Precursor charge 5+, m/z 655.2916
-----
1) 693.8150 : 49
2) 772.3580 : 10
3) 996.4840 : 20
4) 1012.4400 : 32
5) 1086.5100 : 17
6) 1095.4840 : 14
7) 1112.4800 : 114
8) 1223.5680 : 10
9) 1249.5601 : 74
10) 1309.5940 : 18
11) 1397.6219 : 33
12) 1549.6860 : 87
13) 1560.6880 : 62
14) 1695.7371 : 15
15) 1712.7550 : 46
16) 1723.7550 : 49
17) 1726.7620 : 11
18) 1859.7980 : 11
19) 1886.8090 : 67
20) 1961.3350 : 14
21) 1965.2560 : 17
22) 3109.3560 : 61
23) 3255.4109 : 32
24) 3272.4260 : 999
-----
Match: YRQYNRDWQSYYYHHPQDRDRYY
Assignment confidence: very likely, 90%
Molecular formula: C149H194N44O42 | Error: -5.5 ppm | Bonds covered: 7 of 22 | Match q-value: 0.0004 | Protein: Heterogeneous nuclear ribonucleoprotein U-like protein 2 (HNRNPUL2, Q1KMD3) | Position in protein: 715-737
Ion assignments:
693.8150	y10^2+
772.3580	y5
1012.4400	b14^2+
1095.4840	y8-NH3
1249.5601	y9
1397.6219	b10
1549.6860	y11
1560.6880	b11
1695.7371	y12-NH3
1712.7550	y12
1723.7550	b12
1886.8090	b13
3109.3560	y22
3272.4260	precursor

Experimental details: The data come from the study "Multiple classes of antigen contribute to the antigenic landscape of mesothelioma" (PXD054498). Sample organism: Homo sapiens. The experiment did not involve protease digestion of the sample. Measured on Bruker Daltonics timsTOF series.